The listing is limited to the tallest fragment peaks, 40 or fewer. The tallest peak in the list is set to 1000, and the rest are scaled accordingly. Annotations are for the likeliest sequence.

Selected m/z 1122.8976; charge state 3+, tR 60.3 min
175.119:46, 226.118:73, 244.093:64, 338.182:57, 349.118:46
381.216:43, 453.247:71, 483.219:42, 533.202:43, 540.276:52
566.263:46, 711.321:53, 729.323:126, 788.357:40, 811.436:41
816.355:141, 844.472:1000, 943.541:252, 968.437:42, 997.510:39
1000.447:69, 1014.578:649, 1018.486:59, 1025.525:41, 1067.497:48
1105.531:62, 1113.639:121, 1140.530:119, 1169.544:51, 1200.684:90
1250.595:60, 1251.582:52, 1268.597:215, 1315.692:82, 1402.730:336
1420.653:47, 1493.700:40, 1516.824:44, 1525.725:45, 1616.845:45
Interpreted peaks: 175.12 (y_1); 844.47 (y_8); 943.54 (y_9); 1014.58 (y_10); 1113.64 (y_11); 1200.68 (y_12); 1315.69 (y_13); 1402.73 (y_14); 1616.85 (y_16); 349.12 (b_3); 533.20 (b_5); 729.32 (b_7); 816.36 (b_8); 1140.53 (b_11); 1268.60 (b_12); 1493.70 (b_14); 711.32 (b_7-18); 1250.60 (b_12-18); 1251.58 (b_12-17); 788.36 (a_8); 226.12 (internal-PQ); 381.22 (internal-PSPV); 453.25 (internal-PQVQ); 483.22 (internal-PQAAD)
Sequence: SC(pam)SPSPVSPQVQPQAADTISDSVAVPASLLGMR (70%); else none of these (30%)
Observed mass: 3365.671 Da

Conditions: Species: Homo sapiens. Conditions of this sample: strain: HEK-293T; material: cells; genotype: Flag-CDK4 overexpression; treatment: anti-Flag immunoprecipitation; time: 48 h after transfection; extract: Flag M2-agarose pull-down, SDS-PAGE. Enzyme: trypsin. Fragmentation: HCD; instrument: Orbitrap Fusion Lumos.